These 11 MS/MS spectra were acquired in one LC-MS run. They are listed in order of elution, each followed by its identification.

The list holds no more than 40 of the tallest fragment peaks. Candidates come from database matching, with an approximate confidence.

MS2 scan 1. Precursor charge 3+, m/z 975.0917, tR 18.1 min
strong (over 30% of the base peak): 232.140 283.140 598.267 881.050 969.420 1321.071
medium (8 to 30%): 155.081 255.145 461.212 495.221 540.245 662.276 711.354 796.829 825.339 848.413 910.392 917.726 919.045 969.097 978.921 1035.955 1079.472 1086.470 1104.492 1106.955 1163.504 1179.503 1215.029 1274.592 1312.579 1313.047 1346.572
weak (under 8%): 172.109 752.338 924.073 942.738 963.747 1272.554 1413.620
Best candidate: PGQPDAWTNHGLGPGDEDC(cam)AHLHNDGR
Confidence in the match: 0.99
Other contenders: none
Cleavages seen: 19 of 26
Measured neutral mass: 2922.253 Da
Order taken from the database: G11-L12, P14-D16, E17-D18, C19-A20, N24-D25, G26-R27
What each peak is: 155.081 -> b2+ | 232.140 -> y2+ | 255.145 -> a3+ | 283.140 -> b3+ | 461.212 -> y4+ | 495.221 -> b5+ | 540.245 -> y9++ | 598.267 -> y5+ | 662.276 -> y11++ | 711.354 -> y6+ | 752.338 -> b7+ | 796.829 -> y14++ | 825.339 -> y15++ | 848.413 -> y7+ | 881.050 -> y24+++ | 910.392 -> y17++ | 942.738 -> y26+++ | 969.097 -> precursor-H2O+++ | 969.420 -> precursor-NH3+++ | 978.921 -> y18++ | 1035.955 -> y19++ | 1079.472 -> y9+ | 1086.470 -> y20++ | 1104.492 -> b10+ | 1106.955 -> b21++ | 1163.504 -> b22++ | 1179.503 -> y21++ | 1215.029 -> y22++ | 1272.554 -> y23++ | 1274.592 -> b12+ | 1321.071 -> y24++ | 1346.572 -> b25++ | 1413.620 -> y26++

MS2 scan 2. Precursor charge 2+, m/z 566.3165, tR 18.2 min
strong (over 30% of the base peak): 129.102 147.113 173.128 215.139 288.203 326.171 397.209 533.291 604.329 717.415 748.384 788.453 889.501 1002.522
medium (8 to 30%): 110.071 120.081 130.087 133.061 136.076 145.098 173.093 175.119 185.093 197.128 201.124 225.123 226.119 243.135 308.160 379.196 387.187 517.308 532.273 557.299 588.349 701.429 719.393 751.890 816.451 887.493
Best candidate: KDADLAAALSR isolated at M+1
Confidence in the match: 0.90
Other contenders: none
Cleavages seen: 7 of 10
Measured neutral mass: 1130.618 Da (M+1 peak)
Order taken from the database: A7-S10
What each peak is: 175.119 -> y1+ | 226.119 -> b2-H2O+ | 517.308 -> y5+ | 557.299 -> precursor-NH3++ | 588.349 -> y6+ | 701.429 -> y7+ | 816.451 -> y8+ | 887.493 -> y9+ | 1002.522 -> y10+

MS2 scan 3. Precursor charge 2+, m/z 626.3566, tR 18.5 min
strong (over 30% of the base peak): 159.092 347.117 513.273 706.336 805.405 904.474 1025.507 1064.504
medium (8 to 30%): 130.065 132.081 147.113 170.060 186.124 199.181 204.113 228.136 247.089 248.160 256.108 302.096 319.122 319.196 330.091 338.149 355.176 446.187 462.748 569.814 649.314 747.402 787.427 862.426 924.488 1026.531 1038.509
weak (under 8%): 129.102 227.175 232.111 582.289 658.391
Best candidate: ILTHEELLQR
Confidence in the match: 0.90
Other contenders: none
Cleavages seen: 5 of 9
Measured neutral mass: 1250.699 Da
Order taken from the database: E6-R10
What each peak is: 199.181 -> a2+ | 227.175 -> b2+ | 462.748 -> y7++ | 513.273 -> y8++ | 569.814 -> y9++ | 658.391 -> y5+ | 787.427 -> y6+ | 924.488 -> y7+

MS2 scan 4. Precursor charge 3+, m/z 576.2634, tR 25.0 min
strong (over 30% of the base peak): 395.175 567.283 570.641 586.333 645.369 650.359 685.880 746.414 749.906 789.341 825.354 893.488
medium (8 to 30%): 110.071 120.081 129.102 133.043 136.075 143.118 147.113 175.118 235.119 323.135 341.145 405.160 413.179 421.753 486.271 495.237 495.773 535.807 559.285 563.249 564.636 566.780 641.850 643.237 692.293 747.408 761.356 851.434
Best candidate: PHLM(ox)SQDIPEDWDK
Confidence in the match: 0.99
Other contenders: none
Cleavages seen: 7 of 13
Measured neutral mass: 1725.768 Da
Order taken from the database: P1-H2, L3-M4, S5-D7, D11-D13
What each peak is: 110.071 -> imm(H) | 129.102 -> y1-H2O+ | 147.113 -> y1+ | 235.119 -> b2+ | 395.175 -> y6++ | 413.179 -> b7++ | 495.237 -> b4+ | 563.249 -> y4+ | 643.237 -> int PEDWD | 692.293 -> y5+ | 761.356 -> b7-CH4SO+ | 789.341 -> y6+ | 825.354 -> b7+

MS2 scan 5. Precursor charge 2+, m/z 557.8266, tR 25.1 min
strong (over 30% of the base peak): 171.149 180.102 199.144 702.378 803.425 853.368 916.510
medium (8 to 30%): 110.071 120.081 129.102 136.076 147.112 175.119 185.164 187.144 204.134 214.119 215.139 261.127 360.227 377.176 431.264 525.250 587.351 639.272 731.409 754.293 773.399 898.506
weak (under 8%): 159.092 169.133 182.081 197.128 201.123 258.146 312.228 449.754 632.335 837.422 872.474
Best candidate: VVLTN(deam)GVAGVGK
Confidence in the match: 0.99
Other contenders: none
Cleavages seen: 8 of 11
Measured neutral mass: 1113.639 Da
Order taken from the database: G6-V7, G9-V10
What each peak is: 129.102 -> y1-H2O+ | 147.112 -> y1+ | 171.149 -> a2+ | 187.144 -> int LT-CO | 197.128 -> int LT-H2O | 199.144 -> b2+ | 204.134 -> y2+ | 214.119 -> int GVG | 215.139 -> int LT | 312.228 -> b3+ | 360.227 -> y4+ | 431.264 -> y5+ | 449.754 -> y10-H2O++ | 587.351 -> y7+ | 702.378 -> y8+ | 803.425 -> y9+ | 898.506 -> y10-H2O+ | 916.510 -> y10+

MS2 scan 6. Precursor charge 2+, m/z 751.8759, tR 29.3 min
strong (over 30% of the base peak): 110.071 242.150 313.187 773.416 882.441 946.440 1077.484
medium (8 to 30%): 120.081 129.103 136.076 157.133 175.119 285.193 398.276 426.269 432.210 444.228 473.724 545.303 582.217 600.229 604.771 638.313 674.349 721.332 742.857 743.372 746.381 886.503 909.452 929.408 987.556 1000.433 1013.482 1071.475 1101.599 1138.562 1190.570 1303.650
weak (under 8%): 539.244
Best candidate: ALGAIMPQAEM(ox)QAR
Confidence in the match: 0.90
Other contenders: none
Cleavages seen: 6 of 13
Measured neutral mass: 1501.737 Da
Order taken from the database: A1-G3, P7-Q8, A9-A13
What each peak is: 157.133 -> a2+ | 175.119 -> y1+ | 242.150 -> b3+ | 285.193 -> a4+ | 313.187 -> b4+ | 398.276 -> a5+ | 426.269 -> b5+ | 473.724 -> y8++ | 539.244 -> y9++ | 721.332 -> y6+ | 882.441 -> y8-CH4SO+ | 929.408 -> y8-NH3+ | 946.440 -> y8+ | 1013.482 -> y9-CH4SO+ | 1077.484 -> y9+ | 1190.570 -> y10+

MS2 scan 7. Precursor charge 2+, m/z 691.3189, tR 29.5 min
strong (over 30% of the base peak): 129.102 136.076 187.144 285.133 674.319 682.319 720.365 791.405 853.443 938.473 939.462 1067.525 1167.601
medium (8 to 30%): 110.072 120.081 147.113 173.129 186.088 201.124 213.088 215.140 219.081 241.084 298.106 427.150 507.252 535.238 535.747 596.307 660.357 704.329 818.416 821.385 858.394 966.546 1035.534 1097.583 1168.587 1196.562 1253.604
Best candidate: QGEEFAGRPDLY
Confidence in the match: 0.90
Other contenders: none
Cleavages seen: 7 of 11
Measured neutral mass: 1380.623 Da
Order taken from the database: G7-R8, P9-Y12
What each peak is: 120.081 -> imm(F) | 136.076 -> imm(Y) | 186.088 -> b2+ | 213.088 -> int PD | 298.106 -> b3-NH3+ | 427.150 -> b4-NH3+ | 507.252 -> y4+ | 535.238 -> b10-H2O++ | 682.319 -> precursor-H2O++ | 720.365 -> y6+ | 791.405 -> y7+ | 938.473 -> y8+ | 1067.525 -> y9+ | 1196.562 -> y10+ | 1253.604 -> y11+

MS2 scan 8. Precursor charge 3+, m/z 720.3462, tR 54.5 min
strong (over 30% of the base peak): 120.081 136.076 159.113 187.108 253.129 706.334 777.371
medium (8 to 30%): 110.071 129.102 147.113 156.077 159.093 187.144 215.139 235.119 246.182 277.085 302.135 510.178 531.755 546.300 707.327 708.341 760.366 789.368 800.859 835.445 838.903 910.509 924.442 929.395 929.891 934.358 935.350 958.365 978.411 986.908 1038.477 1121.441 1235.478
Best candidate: M(ox)EIVDHALHALSDEVMVPH
Confidence in the match: 0.85
Other contenders: none
Cleavages seen: 6 of 18
Measured neutral mass: 2158.017 Da
Order taken from the database: M1-E2, I3-H9, A10-E14, M16-V17
What each peak is: 110.071 -> imm(H) | 156.077 -> y1+ | 235.119 -> y2-H2O+ | 253.129 -> y2+ | 277.085 -> b2+ | 531.755 -> b9++ | 789.368 -> b14++ | 838.903 -> b15++

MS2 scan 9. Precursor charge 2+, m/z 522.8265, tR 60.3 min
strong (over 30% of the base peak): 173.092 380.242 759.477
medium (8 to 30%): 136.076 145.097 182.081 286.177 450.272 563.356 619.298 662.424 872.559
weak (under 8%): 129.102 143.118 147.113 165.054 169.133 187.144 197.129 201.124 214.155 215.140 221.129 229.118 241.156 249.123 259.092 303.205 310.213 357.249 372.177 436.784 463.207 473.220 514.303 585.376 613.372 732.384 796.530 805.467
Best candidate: TALPVLFGVK
Confidence in the match: 0.99
Other contenders: none
Cleavages seen: 7 of 9
Measured neutral mass: 1043.638 Da
Order taken from the database: T1-A2, G8-V9
What each peak is: 129.102 -> y1-H2O+ | 145.097 -> a2+ | 147.113 -> y1+ | 169.133 -> int PV-CO | 173.092 -> b2+ | 197.129 -> int PV | 286.177 -> b3+ | 303.205 -> y3+ | 310.213 -> int LPV | 380.242 -> y7++ | 436.784 -> y8++ | 450.272 -> y4+ | 514.303 -> int PVLFG | 563.356 -> y5+ | 613.372 -> int PVLFGV | 662.424 -> y6+ | 759.477 -> y7+ | 872.559 -> y8+

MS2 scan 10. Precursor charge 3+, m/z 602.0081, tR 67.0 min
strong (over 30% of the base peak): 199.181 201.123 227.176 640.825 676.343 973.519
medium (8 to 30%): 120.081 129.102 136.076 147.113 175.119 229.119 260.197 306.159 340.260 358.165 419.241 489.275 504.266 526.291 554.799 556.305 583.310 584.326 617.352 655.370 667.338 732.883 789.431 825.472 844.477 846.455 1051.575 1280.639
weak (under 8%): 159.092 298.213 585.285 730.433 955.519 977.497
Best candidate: LIILAN(deam)GGPEGLVHIMR
Confidence in the match: 0.99
Other contenders: none
Cleavages seen: 13 of 16
Measured neutral mass: 1803.002 Da
Order taken from the database: P9-E10, G11-L12
What each peak is: 175.119 -> y1+ | 199.181 -> a2+ | 227.176 -> b2+ | 298.213 -> int ILA | 306.159 -> y2+ | 340.260 -> b3+ | 419.241 -> y3+ | 526.291 -> y9++ | 554.799 -> y10++ | 556.305 -> y4+ | 583.310 -> y11++ | 640.825 -> y12++ | 655.370 -> y5+ | 667.338 -> y13-H2O++ | 676.343 -> y13++ | 732.883 -> y14++ | 789.431 -> y15++ | 825.472 -> y7+ | 1051.575 -> y9+ | 1280.639 -> y12+

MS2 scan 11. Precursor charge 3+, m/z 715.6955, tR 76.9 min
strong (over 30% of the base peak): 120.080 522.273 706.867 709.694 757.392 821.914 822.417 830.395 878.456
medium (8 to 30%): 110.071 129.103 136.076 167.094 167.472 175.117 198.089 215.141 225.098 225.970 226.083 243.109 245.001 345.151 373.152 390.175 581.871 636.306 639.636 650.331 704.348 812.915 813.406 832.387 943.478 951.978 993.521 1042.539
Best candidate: QNFLETIQEVLH(cam)NPSYR
Confidence in the match: 0.90
Other contenders: none
Cleavages seen: 12 of 16
Measured neutral mass: 2144.065 Da
Order taken from the database: Q1-N2, Q8-E9, P14-Y16
What each peak is: 110.071 -> imm(H) | 120.080 -> imm(F) | 136.076 -> imm(Y) | 175.117 -> y1+ | 215.141 -> int TI | 225.098 -> b2-H2O+ | 226.083 -> b2-NH3+ | 243.109 -> b2+ | 373.152 -> b3-NH3+ | 390.175 -> b3+ | 522.273 -> y4+ | 636.306 -> y5+ | 650.331 -> y10++ | 706.867 -> y11++ | 709.694 -> precursor-H2O+++ | 757.392 -> y12++ | 812.915 -> y13-H2O++ | 813.406 -> y13-NH3++ | 821.914 -> y13++ | 822.417 -> y13++ M+1 | 830.395 -> y6+ | 878.456 -> y14++ | 943.478 -> y7+ | 951.978 -> y15++ | 1042.539 -> y8+

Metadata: Sample species: Scophthalmus maximus. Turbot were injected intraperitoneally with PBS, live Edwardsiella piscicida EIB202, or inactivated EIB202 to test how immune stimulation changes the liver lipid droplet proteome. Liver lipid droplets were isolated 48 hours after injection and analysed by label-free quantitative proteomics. Enzyme: trypsin. Fragmentation by HCD; spectra measured on Q Exactive HF.